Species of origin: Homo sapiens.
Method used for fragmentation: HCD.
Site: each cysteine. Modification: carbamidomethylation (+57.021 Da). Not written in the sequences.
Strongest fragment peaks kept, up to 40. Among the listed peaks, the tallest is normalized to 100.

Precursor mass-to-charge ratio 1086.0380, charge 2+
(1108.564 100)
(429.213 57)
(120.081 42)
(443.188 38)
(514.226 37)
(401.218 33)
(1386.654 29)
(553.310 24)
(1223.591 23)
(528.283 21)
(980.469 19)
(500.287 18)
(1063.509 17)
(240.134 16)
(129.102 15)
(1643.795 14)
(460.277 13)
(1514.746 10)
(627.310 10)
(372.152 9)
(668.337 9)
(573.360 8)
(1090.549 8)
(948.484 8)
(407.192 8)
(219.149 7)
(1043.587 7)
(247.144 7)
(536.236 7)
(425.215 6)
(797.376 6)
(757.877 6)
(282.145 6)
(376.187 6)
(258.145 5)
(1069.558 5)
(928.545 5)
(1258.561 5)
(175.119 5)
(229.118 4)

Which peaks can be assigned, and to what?
y(4) at 553.310, y(5) +D at 668.337, y(6) +E at 797.376, y(9) +PTI at 1108.564, y(10) +D at 1223.591, y(11) +Y at 1386.654, y(12) +K at 1514.746, y(12)^2 at 757.877, y(13) +E at 1643.795, b(3) +(-17.03)-QGI at 282.145, b(4) +F at 429.213, b(5) +V at 528.283, b(8) +EKY at 948.484, b(9) +D at 1063.509, y(1)-H2O at 129.102, y(9)-H2O at 1090.549, a(4) at 401.218, a(5) at 500.287, int FV-CO at 219.149, int VE at 229.118, int EK-H2O at 240.134, int FV at 247.144, int EK at 258.145, int FVE at 376.187, int KYD at 407.192, int EKYD at 536.236, imm. F at 120.081

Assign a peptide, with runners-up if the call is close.
(-17.03)-QGIFVEKYDPTIEDSYRK
P(correct): 99%

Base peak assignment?
Peak at m/z 1108.564, assigned y(9): the last 9 residues (PTIEDSYRK), charge 1+.

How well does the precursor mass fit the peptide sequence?
Calculated m/z 1086.0364 implies an error of +1.5 ppm.